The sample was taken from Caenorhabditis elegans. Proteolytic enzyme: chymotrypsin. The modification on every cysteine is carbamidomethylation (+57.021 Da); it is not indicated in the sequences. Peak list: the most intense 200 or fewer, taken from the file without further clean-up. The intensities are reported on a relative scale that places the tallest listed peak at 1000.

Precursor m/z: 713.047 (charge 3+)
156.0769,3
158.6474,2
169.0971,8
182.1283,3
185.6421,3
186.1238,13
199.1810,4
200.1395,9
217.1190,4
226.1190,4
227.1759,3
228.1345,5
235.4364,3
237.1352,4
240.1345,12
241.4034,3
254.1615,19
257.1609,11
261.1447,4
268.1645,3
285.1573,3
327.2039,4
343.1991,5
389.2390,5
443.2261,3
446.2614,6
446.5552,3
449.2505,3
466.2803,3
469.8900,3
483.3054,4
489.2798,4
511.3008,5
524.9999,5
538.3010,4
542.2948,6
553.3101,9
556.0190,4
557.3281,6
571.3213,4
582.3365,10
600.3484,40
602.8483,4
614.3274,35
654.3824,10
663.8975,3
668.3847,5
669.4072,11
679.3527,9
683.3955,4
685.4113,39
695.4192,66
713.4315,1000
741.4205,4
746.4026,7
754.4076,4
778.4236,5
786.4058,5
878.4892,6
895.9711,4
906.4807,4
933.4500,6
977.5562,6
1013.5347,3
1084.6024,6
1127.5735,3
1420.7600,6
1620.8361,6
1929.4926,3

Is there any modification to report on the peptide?
No modifications to list.

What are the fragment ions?
261.14,y2 +LE
389.24,y3 +K
446.26,y4 +G
933.45,y9
200.14,b2 +AK
257.16,b3 +G
443.23,b5 +AD
571.32,b6 +K
741.42,b8 +AV
878.49,b9 +H
977.56,b10 +V
489.28,b10++
553.31,b11++ +Q
602.85,b12++ +V
1420.76,b14 +TD
746.40,b15++ +A
1620.84,b16 +E
182.13,b2-H2O
240.13,b3-NH3
713.43,a8
327.20,internal VQV

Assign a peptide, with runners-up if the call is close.
AKGADKAVHVQVTDAEAGKLE (0.99)

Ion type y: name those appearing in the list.
y2, y3, y4 and y9.

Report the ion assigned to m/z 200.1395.
What appears at m/z 200.1395 is b2, namely the first 2 residues (AK), charge 1+.

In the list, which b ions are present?
b2, b3, b5, b6, b8, b9, b10, b11, b12, b14, b15 and b16.

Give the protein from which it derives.
Electron transfer flavoprotein subunit beta (etfb-1, Q9TXI4), residues 77 to 97.